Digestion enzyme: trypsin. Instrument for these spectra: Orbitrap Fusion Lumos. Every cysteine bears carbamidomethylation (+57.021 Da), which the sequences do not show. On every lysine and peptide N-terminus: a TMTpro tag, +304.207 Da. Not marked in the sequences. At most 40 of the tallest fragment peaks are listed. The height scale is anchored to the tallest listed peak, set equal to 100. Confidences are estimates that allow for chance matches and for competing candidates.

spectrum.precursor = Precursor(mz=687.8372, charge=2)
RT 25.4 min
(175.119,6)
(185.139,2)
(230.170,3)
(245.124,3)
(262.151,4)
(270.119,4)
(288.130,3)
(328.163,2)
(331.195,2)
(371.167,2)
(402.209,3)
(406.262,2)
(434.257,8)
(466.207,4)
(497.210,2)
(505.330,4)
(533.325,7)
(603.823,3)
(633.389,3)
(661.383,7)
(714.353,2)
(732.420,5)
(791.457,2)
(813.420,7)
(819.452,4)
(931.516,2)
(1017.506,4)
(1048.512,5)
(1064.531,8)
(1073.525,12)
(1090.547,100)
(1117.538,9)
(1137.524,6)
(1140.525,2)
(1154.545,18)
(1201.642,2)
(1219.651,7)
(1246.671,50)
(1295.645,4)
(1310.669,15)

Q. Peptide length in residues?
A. Number of residues: 9.

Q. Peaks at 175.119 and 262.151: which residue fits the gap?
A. The separation is 87.032, consistent with serine (S) at residue mass 87.032.

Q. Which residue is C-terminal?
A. The residue is arginine (R).

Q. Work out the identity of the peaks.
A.
175.119,y(1)
245.124,y(2)-NH3
262.151,y(2)
406.262,a(1)
434.257,b(1)
505.330,a(2)
533.325,b(2)
633.389,a(3)
661.383,b(3)
732.420,b(4)
791.457,a(5)
819.452,b(5)

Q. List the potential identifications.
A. EVQASM[Oxidation]M[Oxidation]SR, 0.99

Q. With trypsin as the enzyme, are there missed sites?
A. It has none.